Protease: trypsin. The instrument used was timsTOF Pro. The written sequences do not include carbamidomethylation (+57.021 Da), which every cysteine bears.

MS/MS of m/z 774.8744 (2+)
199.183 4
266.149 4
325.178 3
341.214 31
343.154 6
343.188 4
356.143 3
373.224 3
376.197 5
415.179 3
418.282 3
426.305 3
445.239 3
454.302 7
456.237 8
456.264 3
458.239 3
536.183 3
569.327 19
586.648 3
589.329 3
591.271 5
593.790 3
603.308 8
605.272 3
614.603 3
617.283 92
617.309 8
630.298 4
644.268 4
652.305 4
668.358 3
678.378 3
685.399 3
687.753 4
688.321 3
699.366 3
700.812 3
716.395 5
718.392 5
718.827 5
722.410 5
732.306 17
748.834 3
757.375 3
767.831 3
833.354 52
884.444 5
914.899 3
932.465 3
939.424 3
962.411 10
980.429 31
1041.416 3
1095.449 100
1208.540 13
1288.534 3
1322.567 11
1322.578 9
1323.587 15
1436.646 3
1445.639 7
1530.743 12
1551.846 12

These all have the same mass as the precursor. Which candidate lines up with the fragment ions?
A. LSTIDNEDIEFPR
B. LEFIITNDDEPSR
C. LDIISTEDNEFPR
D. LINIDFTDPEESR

LINIDFTDPEESR, labeled D.

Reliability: near certain
Assignments: 617.283 y5; 732.306 y6 +D; 833.354 y7 +T; 980.429 y8 +F; 1095.449 y9 +D; 1208.540 y10 +I; 1322.578 y11 +N; 341.214 b3 +LIN; 454.302 b4 +I; 569.327 b5 +D; 716.395 b6 +F; 932.465 b8 +TD; 962.411 y8-H2O; 699.366 b6-NH3; 199.183 a2; 426.305 a4; 356.143 int PEE; 1323.587 y11 M+1